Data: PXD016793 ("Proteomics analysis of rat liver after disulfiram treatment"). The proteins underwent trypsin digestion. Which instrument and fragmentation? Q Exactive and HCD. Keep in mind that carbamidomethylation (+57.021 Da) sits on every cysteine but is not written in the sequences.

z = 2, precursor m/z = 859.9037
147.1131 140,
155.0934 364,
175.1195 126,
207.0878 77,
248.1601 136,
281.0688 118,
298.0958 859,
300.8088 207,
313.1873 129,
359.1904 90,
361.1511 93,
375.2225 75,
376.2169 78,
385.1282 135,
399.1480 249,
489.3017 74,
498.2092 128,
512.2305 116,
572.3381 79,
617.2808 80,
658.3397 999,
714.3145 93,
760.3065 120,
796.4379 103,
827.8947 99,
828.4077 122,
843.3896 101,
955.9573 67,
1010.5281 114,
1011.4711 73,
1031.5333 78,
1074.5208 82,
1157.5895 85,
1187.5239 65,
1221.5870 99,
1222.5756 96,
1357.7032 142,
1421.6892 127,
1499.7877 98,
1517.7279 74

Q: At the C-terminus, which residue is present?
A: Lysine, symbol K.

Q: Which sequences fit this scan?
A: HCSLFDVSHM[Oxidation]LQTK
Estimated confidence: 0.99

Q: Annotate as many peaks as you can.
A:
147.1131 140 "y1",
155.0934 364 "unassigned",
175.1195 126 "unassigned",
207.0878 77 "unassigned",
248.1601 136 "y2",
281.0688 118 "unassigned",
298.0958 859 "b2",
300.8088 207 "unassigned",
313.1873 129 "unassigned",
359.1904 90 "y3-NH3",
361.1511 93 "internal-CSL",
375.2225 75 "unassigned",
376.2169 78 "y3",
385.1282 135 "b3",
399.1480 249 "unassigned",
489.3017 74 "y4",
498.2092 128 "b4",
512.2305 116 "unassigned",
572.3381 79 "y5-CH4SO",
617.2808 80 "unassigned",
658.3397 999 "unassigned",
714.3145 93 "unassigned",
760.3065 120 "b6",
796.4379 103 "unassigned",
827.8947 99 "unassigned",
828.4077 122 "unassigned",
843.3896 101 "y7-NH3",
955.9573 67 "unassigned",
1010.5281 114 "y9-CH4SO",
1011.4711 73 "unassigned",
1031.5333 78 "unassigned",
1074.5208 82 "y9",
1157.5895 85 "y10-CH4SO",
1187.5239 65 "unassigned",
1221.5870 99 "y10",
1222.5756 96 "unassigned",
1357.7032 142 "y12-CH4SO",
1421.6892 127 "y12",
1499.7877 98 "unassigned",
1517.7279 74 "y13-CH4SO"